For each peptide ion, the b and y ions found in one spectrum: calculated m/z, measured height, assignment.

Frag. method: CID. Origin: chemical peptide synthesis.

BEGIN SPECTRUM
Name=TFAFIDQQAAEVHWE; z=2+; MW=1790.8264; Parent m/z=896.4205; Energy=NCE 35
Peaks
320.1605; 4 (b3)
334.1397; 7 (y2)
421.1956; 2 (y7++)
467.2289; 6 (b4)
471.1987; 33 (y3)
485.2249; 2 (y8++)
549.2542; 4 (y9++)
570.2671; 11 (y4)
580.3130; 7 (b5)
663.3097; 6 (y11++)
695.3399; 12 (b6)
699.3097; 36 (y5)
736.8439; 32 (y12++)
770.3468; 32 (y6)
772.3624; 29 (y13++)
822.8939; 100 (b14++)
823.3985; 32 (b7)
841.3839; 43 (y7)
951.4570; 14 (b8)
969.4424; 14 (y8)
1022.4942; 17 (b9)
1093.5312; 20 (b10)
1097.5011; 14 (y9)
1212.5280; 32 (y10)
1222.5739; 14 (b11)
1321.6423; 32 (b12)
1325.6121; 8 (y11)
1458.7012; 6 (b13)
1472.6804; 3 (y12)
1543.7175; 4 (y13)
END SPECTRUM

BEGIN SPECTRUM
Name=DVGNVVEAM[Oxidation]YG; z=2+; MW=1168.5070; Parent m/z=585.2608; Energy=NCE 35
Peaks
215.1026; 5 (b2)
239.1026; 32 (y2)
272.1241; 10 (b3)
386.1380; 36 (y3)
386.1670; 36 (b4)
457.1751; 69 (y4)
485.2354; 95 (b5)
584.3038; 1 (b6)
586.2177; 1 (y5)
685.2861; 100 (y6)
713.3464; 66 (b7)
784.3546; 33 (y7)
784.3835; 33 (b8)
898.3975; 20 (y8)
931.4189; 84 (b9)
955.4189; 8 (y9)
1054.4874; 1 (y10)
1094.4823; 1 (b10)
END SPECTRUM

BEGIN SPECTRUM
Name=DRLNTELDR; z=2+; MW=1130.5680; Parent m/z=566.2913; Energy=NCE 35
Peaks
175.1190; 12 (y1)
250.1348; 1 (b4++)
272.1353; 3 (b2)
290.1459; 1 (y2)
300.6586; 1 (b5++)
374.1852; 1 (y6++)
385.2194; 1 (b3)
403.2299; 13 (y3)
421.7220; 1 (b7++)
479.2354; 1 (b8++)
499.2623; 4 (b4)
508.7778; 100 (y8++)
532.2725; 3 (y4)
600.3100; 2 (b5)
633.3203; 5 (y5)
729.3526; 17 (b6)
747.3632; 8 (y6)
842.4366; 15 (b7)
860.4472; 14 (y7)
957.4636; 42 (b8)
END SPECTRUM

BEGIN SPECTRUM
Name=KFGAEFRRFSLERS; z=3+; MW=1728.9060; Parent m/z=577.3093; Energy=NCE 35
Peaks
167.0997; 1 (b3++)
196.1004; 1 (y3++)
262.1510; 19 (y2)
267.1396; 1 (b5++)
276.1707; 5 (b2)
296.1585; 1 (y5++)
333.1921; 1 (b3)
391.1936; 3 (y3)
404.2292; 6 (b4)
447.7432; 16 (y7++)
496.7749; 27 (b8++)
504.2776; 12 (y4)
525.7938; 29 (y8++)
533.2719; 34 (b5)
570.3091; 3 (b9++)
591.3097; 30 (y5)
599.3280; 51 (y9++)
613.8251; 2 (b10++)
670.3671; 8 (b11++)
680.3402; 4 (b6)
699.3679; 7 (y11++)
727.8786; 100 (y12++)
734.8884; 76 (b12++)
738.3781; 31 (y6)
801.4128; 68 (y13++)
812.9390; 6 (b13++)
836.4413; 7 (b7)
894.4792; 2 (y7)
992.5425; 1 (b8)
1050.5803; 1 (y8)
1226.6429; 1 (b10)
1326.6913; 1 (y10)
1339.7269; 1 (b11)
END SPECTRUM

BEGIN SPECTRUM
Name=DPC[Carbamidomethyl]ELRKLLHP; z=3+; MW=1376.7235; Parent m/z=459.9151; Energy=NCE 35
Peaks
213.0870; 2 (b2)
240.1525; 1 (y4++)
253.1295; 1 (y2)
304.2000; 1 (y5++)
366.2136; 3 (y3)
373.1176; 3 (b3)
382.2505; 3 (y6++)
386.1763; 3 (b6++)
438.7925; 21 (y7++)
450.2238; 7 (b7++)
479.2976; 3 (y4)
502.1602; 3 (b4)
503.3138; 11 (y8++)
506.7658; 1 (b8++)
563.3079; 2 (b9++)
583.3292; 29 (y9++)
607.3926; 2 (y5)
615.2443; 3 (b5)
631.8373; 100 (b10++)
631.8555; 100 (y10++)
763.4937; 1 (y6)
771.3454; 1 (b6)
876.5778; 1 (y7)
899.4404; 1 (b7)
1005.6204; 1 (y8)
1012.5244; 1 (b8)
1125.6085; 1 (b9)
END SPECTRUM

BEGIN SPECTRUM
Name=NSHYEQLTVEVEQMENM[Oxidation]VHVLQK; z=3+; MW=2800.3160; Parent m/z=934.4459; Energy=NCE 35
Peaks
275.1714; 4 (y2)
339.1411; 7 (b3)
380.1565; 2 (b6++)
388.2554; 55 (y3)
487.2223; 16 (b8++)
487.3239; 16 (y4)
502.2045; 48 (b4)
536.7565; 5 (b9++)
601.2778; 10 (b10++)
624.3828; 72 (y5)
631.2471; 54 (b5)
715.3333; 29 (b12++)
723.4512; 37 (y6)
759.3057; 20 (b6)
779.3626; 15 (b13++)
870.4866; 68 (y7)
872.3897; 95 (b7)
909.4042; 20 (b15++)
914.9503; 35 (y15++)
973.4374; 29 (b8)
1072.5059; 11 (b9)
1086.0454; 27 (y18++)
1113.5721; 52 (y9)
1201.5483; 39 (b10)
1207.5413; 42 (b20++)
1244.6125; 48 (y10)
1264.0833; 100 (b21++)
1372.6711; 5 (y11)
1429.6594; 7 (b12)
1501.7137; 17 (y12)
1557.7180; 8 (b13)
1688.7584; 4 (b14)
END SPECTRUM

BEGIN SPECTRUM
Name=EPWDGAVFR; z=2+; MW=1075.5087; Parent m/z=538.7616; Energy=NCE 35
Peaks
175.1190; 8 (y1)
227.1026; 1 (b2)
275.1608; 1 (y5++)
322.1874; 70 (y2)
413.1819; 4 (b3)
421.2558; 29 (y3)
425.7140; 100 (y7++)
474.2403; 4 (y8++)
492.2929; 18 (y4)
528.2089; 5 (b4)
549.3143; 11 (y5)
585.2303; 1 (b5)
664.3413; 59 (y6)
755.3359; 1 (b7)
850.4206; 10 (y7)
902.4043; 1 (b8)
947.4734; 1 (y8)
END SPECTRUM

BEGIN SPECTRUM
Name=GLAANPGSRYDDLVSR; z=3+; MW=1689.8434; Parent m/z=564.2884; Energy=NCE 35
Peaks
171.1128; 3 (b2)
175.1190; 1 (y1)
242.1499; 4 (b3)
262.1510; 1 (y2)
295.1689; 1 (y5++)
313.1870; 3 (b4)
361.2194; 2 (y3)
412.7223; 1 (b9++)
427.2299; 4 (b5)
434.2140; 1 (y7++)
474.3035; 2 (y4)
494.2540; 2 (b10++)
512.2645; 1 (y8++)
524.2827; 1 (b6)
551.7675; 7 (b11++)
555.7805; 3 (y9++)
581.3042; 1 (b7)
584.2913; 1 (y10++)
589.3304; 2 (y5)
609.2809; 2 (b12++)
632.8177; 51 (y11++)
665.8229; 3 (b13++)
668.3362; 1 (b8)
689.8391; 32 (y12++)
704.3574; 2 (y6)
715.3572; 3 (b14++)
725.3577; 35 (y13++)
758.8732; 1 (b15++)
760.8762; 100 (y14++)
817.4183; 1 (y15++)
824.4373; 1 (b9)
867.4207; 1 (y7)
987.5007; 1 (b10)
1023.5218; 1 (y8)
1102.5276; 1 (b11)
END SPECTRUM